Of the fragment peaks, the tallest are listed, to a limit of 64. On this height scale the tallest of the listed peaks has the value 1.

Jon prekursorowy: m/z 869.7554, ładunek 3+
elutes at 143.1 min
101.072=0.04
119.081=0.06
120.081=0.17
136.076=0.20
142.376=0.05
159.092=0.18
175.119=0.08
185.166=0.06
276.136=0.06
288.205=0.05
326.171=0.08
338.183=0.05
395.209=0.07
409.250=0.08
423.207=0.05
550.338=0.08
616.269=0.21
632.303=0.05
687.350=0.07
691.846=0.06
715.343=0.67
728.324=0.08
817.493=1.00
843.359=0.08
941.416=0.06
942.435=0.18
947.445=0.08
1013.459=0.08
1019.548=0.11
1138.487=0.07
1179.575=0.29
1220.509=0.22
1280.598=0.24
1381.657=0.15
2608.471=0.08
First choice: YN[Deamidated]SHLVPEDGTLTC[Carbamidomethyl]SDPGIYVLR, probability 90%
Calculated mass: 2606.2323 Da; Share of listed intensity explained: 59%; Organism: Homo sapiens; Precursor neutral mass: 2606.244 Da
What each peak is:
  175.12 y1
  288.21 y2
  550.34 y4
  817.49 y7
  409.25 y7(2+)
  1019.55 y9
  1179.58 y10
  616.27 b5
  715.34 b6
  632.30 y11-NH3(2+)
  687.35 a6
  326.17 VPE internal
  338.18 SHL internal
  136.08 immonium Y

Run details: Source species: Homo sapiens. Recorded for this sample: material: prostate tissue, FFPE radical prostatectomy; extract: whole cell protein extract, FASP digest; method: super-SILAC spike-in, SAX fractionation, Q Exactive. The digesting enzyme was trypsin. Acquired with HCD fragmentation.